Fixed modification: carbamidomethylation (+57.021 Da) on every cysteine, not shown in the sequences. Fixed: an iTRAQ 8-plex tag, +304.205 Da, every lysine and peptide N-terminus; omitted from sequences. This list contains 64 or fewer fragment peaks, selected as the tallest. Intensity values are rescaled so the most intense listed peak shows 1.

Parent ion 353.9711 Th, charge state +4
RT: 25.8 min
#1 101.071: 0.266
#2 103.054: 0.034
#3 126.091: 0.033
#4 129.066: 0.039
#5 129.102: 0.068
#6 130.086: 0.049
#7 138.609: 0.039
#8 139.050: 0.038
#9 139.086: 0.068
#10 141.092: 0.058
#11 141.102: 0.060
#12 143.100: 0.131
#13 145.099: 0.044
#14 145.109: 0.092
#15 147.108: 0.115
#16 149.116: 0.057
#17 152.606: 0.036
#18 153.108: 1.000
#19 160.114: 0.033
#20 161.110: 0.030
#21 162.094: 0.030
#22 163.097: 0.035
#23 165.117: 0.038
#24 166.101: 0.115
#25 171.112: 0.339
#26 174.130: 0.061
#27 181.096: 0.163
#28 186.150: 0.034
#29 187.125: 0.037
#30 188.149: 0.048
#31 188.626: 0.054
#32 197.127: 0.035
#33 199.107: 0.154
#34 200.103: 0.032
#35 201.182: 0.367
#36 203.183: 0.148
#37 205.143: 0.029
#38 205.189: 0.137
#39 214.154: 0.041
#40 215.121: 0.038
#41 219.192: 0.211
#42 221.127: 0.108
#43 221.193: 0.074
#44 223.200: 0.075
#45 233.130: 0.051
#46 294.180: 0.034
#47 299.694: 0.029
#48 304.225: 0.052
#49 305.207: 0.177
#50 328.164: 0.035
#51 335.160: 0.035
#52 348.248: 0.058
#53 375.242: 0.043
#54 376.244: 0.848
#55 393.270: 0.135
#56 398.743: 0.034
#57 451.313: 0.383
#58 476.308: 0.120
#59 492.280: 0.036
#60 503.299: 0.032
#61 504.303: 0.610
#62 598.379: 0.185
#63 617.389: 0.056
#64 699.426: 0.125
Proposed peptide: AQLPTFK [high]
Error: -6.8 ppm; Explained intensity: 37%; Cleavages seen: 6 of 6; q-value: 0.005; Species: Ctenopharyngodon idella; Measured neutral mass: 1411.855 Da
Interpreted peaks: {"Imm-Q": 101.071, "y2^2": 299.694, "tag ion": 305.207, "a1": 348.248, "b1": 376.244, "y4^2": 398.743, "y1": 451.313, "a2": 476.308, "b2": 504.303, "y2": 598.379, "b3": 617.389, "y3": 699.426}

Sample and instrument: Protein digestion was performed with trypsin. The data come from Q Exactive.